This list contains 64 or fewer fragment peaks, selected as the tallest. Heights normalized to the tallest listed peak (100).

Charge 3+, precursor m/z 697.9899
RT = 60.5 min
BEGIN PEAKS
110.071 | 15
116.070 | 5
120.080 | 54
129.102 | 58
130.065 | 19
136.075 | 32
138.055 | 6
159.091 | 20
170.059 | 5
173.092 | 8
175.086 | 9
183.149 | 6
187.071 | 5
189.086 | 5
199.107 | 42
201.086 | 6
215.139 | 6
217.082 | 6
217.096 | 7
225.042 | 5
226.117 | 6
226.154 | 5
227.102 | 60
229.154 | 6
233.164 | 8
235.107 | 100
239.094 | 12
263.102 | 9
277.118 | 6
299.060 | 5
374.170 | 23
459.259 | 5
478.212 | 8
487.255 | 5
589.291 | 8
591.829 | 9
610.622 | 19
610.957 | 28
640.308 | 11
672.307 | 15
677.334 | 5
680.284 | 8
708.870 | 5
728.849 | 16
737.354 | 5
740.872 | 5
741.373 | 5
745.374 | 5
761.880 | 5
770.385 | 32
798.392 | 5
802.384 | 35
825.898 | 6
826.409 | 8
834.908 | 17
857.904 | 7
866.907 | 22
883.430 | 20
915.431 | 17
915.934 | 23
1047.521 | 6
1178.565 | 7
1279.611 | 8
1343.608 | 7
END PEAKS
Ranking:
* DFPEFLTMM(ox)ARKMKDTD (45%)
* DFPEFLTM(ox)MARKMKDTD (40%)
* anything else (15%)
From protein: Calmodulin-1 (CALM1, P0DP23)
Ion assignments under the best match: F immonium (120.080); y2-H2O (217.082); a2 (235.107); b2 (263.102); int. FPE (374.170); y4 (478.212); int. PEFL (487.255); y15+++ (610.622); y15+++ 13C (610.957); y11-CH4SO++ (640.308); y11++ (672.307); y12++ (728.849); y6 (737.354); y13-CH4SO++ (770.385); y13++ (802.384); y14-CH4SO++ (834.908); y14-H2O++ (857.904); y14++ (866.907); y15-CH4SO++ (883.430); y15++ (915.431); y15++ 13C (915.934); y9-CH4SO (1047.521); y10-CH4SO (1178.565); y11-CH4SO (1279.611); y11 (1343.608)

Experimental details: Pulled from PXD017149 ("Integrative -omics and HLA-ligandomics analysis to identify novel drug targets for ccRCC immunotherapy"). Sample origin: Homo sapiens. Sample conditions: material: tumor tissue; clinical group: clear cell renal cell carcinoma; extract: HLA class II peptides (Tü39 and L243 immunoprecipitation). The peptides were not produced by a protease digestion step. Fragmentation by HCD; spectra measured on LTQ Orbitrap.